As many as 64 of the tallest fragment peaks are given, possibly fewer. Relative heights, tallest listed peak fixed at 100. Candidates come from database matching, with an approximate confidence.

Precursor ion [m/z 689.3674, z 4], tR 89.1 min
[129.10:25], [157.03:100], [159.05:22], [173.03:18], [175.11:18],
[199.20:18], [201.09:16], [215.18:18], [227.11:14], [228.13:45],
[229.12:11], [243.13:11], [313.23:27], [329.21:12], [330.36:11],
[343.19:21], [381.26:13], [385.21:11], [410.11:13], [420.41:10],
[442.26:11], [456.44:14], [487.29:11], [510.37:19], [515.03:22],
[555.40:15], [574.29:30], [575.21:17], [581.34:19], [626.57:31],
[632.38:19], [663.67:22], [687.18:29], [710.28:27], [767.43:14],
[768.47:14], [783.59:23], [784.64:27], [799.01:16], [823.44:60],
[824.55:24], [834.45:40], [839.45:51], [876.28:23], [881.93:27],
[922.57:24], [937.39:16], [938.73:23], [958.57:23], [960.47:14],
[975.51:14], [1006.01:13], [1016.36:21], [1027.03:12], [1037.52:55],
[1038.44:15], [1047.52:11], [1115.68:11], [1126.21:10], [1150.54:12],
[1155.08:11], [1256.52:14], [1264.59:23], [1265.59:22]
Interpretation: LLDRQAAAFTTSVQHVEAELSAQIR [confident, 99%]
Modified residues: none | Formula: C119H196N36O39 | Calculated monoisotopic mass: 2753.4460 Da | Precursor error: -2.0 ppm | Bond coverage: 10 of 24 | From protein: Mediator of RNA polymerase II transcription subunit 11 (Med11, Q9D8C6) | Observed mass: 2753.440 Da
Interpreted peaks:
y1-H2O: 157.03
y1: 175.11
a2: 199.20
b2: 227.11
b8(2+): 420.41
y4: 487.29
y5: 574.29
b5 or y11(2+): 626.57
b7: 768.47
b23(3+): 823.44
y15(2+): 834.45
b8: 839.45
y17(2+) or a9: 958.57
y9: 1016.36
y10: 1115.68
y23(2+): 1264.59

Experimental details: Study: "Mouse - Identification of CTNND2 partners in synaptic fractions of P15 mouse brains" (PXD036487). Derived from Mus musculus. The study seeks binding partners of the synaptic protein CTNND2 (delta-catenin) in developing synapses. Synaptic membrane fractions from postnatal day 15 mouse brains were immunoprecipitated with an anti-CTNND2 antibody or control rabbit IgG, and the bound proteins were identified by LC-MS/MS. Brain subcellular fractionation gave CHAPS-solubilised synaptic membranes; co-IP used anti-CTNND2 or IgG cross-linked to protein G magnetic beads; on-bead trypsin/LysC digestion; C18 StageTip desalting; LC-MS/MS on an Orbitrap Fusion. Sample conditions: strain: Swiss; material: brain synaptic membrane fraction; time: postnatal day 15. Protein digestion was performed with trypsin. Instrument: Orbitrap Fusion; fragmentation: HCD. Fragments were measured at unit resolution, so match them within 0.5 m/z.